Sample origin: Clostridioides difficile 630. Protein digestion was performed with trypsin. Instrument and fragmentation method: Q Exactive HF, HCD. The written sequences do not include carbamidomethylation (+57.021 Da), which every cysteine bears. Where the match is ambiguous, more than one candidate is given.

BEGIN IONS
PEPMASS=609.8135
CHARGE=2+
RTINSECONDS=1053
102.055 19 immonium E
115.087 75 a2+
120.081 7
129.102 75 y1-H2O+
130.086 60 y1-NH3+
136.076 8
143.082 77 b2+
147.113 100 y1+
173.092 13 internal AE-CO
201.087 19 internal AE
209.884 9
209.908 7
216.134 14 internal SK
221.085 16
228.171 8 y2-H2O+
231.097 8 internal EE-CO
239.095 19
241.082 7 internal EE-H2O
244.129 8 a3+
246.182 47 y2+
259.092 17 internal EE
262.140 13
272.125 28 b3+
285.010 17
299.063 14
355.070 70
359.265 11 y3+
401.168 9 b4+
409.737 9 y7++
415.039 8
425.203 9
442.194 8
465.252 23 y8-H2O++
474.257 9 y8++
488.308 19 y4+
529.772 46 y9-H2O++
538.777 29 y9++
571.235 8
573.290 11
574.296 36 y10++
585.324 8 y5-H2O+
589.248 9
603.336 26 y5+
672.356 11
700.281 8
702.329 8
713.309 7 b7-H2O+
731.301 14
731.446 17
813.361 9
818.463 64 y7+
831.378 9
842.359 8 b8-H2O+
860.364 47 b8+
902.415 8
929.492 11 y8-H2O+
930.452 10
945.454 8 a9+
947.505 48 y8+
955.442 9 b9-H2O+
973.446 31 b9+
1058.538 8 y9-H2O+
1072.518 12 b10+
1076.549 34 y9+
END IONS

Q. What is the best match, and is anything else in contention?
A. AAEESKDEIVK
Chance of being right: 99%
Also possible: nothing close